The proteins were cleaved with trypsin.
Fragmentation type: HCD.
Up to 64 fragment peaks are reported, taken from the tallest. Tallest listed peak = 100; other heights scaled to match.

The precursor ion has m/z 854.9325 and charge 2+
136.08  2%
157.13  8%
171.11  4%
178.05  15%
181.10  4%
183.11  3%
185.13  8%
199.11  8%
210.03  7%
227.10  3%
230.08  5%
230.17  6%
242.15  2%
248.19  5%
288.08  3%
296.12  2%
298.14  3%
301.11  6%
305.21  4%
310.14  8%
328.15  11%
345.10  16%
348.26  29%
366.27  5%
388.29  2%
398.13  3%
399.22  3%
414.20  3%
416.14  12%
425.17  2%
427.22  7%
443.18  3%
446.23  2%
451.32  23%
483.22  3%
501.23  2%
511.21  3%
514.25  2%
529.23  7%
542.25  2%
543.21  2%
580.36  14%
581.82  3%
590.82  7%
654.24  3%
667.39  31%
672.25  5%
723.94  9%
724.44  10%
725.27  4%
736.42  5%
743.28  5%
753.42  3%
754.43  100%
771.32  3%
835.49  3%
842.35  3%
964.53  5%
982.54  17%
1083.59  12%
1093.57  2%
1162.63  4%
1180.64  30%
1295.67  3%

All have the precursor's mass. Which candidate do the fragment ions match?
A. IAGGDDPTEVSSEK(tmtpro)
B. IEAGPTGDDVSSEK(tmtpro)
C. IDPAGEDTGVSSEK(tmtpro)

The answer is A, IAGGDDPTEVSSEK(tmtpro). Matches (b and y ions) = 13 for A, 4 for B and 4 for C.

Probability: 0.99
Fragment assignments:
451.32  y1+
580.36  y2+
667.39  y3+
754.43  y4+
982.54  y6+
1083.59  y7+
1180.64  y8+
590.82  y8++
1295.67  y9+
185.13  b2+
242.15  b3+
414.20  b5+
529.23  b6+
736.42  y4-H2O+
835.49  y5-H2O+
964.53  y6-H2O+
1162.63  y8-H2O+
581.82  y8-H2O++
511.21  b6-H2O+
157.13  a2+
501.23  a6+
171.11  int PT-CO
181.10  int PT-H2O
199.11  int PT
230.08  int GGD
288.08  int GDD
301.11  int AGGD
310.14  int PTE-H2O
328.15  int PTE
345.10  int GGDD
427.22  int PTEV
443.18  int DPTE
514.25  int PTEVS
305.21  whole tag